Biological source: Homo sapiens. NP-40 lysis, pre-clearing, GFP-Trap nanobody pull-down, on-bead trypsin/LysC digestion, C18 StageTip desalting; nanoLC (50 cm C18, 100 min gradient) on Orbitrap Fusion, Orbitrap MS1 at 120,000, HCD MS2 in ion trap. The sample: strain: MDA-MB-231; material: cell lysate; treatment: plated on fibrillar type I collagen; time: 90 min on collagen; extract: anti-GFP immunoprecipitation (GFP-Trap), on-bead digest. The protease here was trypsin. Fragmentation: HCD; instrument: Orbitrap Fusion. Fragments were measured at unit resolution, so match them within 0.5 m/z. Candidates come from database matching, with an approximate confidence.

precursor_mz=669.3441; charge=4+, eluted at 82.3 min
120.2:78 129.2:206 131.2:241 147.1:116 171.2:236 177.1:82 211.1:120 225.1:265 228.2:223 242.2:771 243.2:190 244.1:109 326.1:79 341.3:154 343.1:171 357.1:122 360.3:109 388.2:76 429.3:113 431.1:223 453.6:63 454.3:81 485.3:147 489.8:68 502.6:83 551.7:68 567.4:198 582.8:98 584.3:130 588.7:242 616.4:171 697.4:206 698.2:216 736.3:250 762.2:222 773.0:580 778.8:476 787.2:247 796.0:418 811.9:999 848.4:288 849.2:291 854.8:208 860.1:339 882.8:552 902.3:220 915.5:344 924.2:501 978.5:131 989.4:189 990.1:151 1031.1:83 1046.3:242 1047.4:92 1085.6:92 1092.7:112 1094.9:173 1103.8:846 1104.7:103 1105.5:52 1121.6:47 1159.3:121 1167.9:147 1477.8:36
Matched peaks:
m/z 147.1: y1+
m/z 762.2: y6+
m/z 978.5: y8+
m/z 489.8: y8++
m/z 1092.7: y9+
m/z 1477.8: y12+
m/z 796.0: y13++
m/z 860.1: y14++
m/z 924.2: y15++
m/z 616.4: y15+++
m/z 989.4: y16++
m/z 1046.3: y17++
m/z 1103.8: y18++
m/z 736.3: y18+++
m/z 1167.9: y19++
m/z 778.8: y19+++
m/z 811.9: y20+++
m/z 854.8: y21+++
m/z 242.2: b2+
m/z 341.3: b3+
m/z 584.3: b5+
m/z 697.4: b6+
m/z 849.2: b14++
m/z 129.2: y1-H2O+
m/z 228.2: y2-H2O+
m/z 485.3: y4-NH3+
m/z 787.2: y13-H2O++
m/z 225.1: b2-NH3+
m/z 567.4: b5-NH3+
Proposed sequence: IQVQDLMQQLEKQNSEMEQKVK [confident, 99%]
Chemical formula: C112H192N32O39S2
Monoisotopic mass: 2673.3466 Da
Error: +0.3 ppm
Intensity explained: 59%
Cleavages seen: 14 of 21
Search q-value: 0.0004
From protein: Golgin subfamily A member 4 (GOLGA4, Q13439)
Location: 861-882
Organism: Homo sapiens
Observed mass: 2673.347 Da
Residues the ladder does not order: E11-Q13, S15-E16, M17-V21